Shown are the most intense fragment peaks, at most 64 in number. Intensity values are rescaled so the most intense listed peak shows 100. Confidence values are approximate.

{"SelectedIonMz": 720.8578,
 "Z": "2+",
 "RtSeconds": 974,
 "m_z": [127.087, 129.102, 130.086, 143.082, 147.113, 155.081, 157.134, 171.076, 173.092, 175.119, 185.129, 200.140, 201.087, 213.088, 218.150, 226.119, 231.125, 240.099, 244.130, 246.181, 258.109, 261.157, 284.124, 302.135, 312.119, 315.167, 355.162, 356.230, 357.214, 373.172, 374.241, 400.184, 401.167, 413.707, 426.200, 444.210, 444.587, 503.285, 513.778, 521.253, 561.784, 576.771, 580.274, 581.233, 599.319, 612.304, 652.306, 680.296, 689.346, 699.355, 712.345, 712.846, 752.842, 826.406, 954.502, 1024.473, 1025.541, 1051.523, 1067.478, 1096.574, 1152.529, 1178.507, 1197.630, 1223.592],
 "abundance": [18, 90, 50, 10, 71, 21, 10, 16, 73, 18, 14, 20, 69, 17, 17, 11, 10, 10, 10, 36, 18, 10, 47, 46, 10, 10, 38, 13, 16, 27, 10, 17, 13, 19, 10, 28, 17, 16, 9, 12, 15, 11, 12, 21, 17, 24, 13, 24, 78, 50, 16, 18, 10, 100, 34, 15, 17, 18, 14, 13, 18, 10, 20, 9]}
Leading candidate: (+43.01)-AETAAKHGEEQVK
Confidence in the match: high
Next best: AETAAK(+43.01)HGEEQVK (very low)
Localization is not certain.
Modified residues: carbamylation on the N-terminus | Mass error: +0.4 ppm | Share of listed intensity explained: 51% | Bonds covered: 10 of 12 | Protein: Phosphoglycerate mutase 2 (PGAM2, P15259) | Position in protein: 101-113 | Taxon: Homo sapiens | Observed mass: 1439.701 Da
Fragment assignments (best match): y1-H2O = 129.102, y1-NH3 = 130.086, y1 = 147.113, TAA-H2O internal = 226.119, TAA internal = 244.130, y2 = 246.181, ETA-H2O internal = 284.124, ETA internal = 302.135, y3-H2O = 356.230, y3-NH3 = 357.214, ETAA internal = 373.172, y3 = 374.241, y7++ = 413.707, y4 = 503.285, y11++ = 599.319, y6 = 689.346, parent-NH3++ = 712.345, parent-NH3++ M+1 = 712.846, y7 = 826.406, y8 = 954.502, y9 = 1025.541, b10 = 1067.478, y10 = 1096.574, b11-NH3 = 1178.507, y11 = 1197.630

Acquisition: The specimen is from Homo sapiens. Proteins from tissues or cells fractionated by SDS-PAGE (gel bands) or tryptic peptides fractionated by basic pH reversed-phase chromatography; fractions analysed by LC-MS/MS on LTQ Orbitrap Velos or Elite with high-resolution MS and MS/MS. The sample: clinical group: histologically normal; time: adult; material: esophagus; extract: basic reversed-phase peptide fractionation; method: basic reversed-phase fractionation, LTQ Orbitrap Elite; fraction: 19. The digesting enzyme was trypsin. Fragmented using HCD.